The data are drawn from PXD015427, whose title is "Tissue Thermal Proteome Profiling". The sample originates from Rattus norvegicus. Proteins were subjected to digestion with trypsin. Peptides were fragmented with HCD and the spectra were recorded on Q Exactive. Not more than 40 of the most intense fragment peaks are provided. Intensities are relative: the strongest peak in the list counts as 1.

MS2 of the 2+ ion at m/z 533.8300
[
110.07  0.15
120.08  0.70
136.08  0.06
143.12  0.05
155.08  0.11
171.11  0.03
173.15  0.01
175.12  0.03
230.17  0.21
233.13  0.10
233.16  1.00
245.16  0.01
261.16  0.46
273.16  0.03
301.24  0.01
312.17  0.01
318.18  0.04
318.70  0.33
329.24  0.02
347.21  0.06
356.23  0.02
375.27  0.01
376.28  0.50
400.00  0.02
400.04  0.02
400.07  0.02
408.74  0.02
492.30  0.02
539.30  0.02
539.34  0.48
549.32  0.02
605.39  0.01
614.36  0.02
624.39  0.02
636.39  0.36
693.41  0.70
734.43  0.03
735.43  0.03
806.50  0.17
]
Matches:
#1 LFLGPYK(+229.16)	confident, 99%
Mods: a TMT 6/10/11-plex tag on K7; Chemical formula: C51[13C]4H84N9[15N]O11; Calculated mass: 1065.6426 Da; Precursor error: +2.7 ppm; Explained intensity: 84%; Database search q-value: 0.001; Precursor neutral mass: 1065.645 Da; Residues the ladder does not order: L1-F2
Interpreted peaks: a2 233.16 | Imm-F 120.08 | y4 693.41 | y1 376.28 | y2 539.34 | b2 261.16 | y3 636.39 | whole tag 230.17 | y5 806.50 | internal GP 155.08 | Imm-Y 136.08 | y4^2+ 347.21 | internal LG-28 143.12 | internal FLG 318.18 | internal LG 171.11 | b3-18 356.23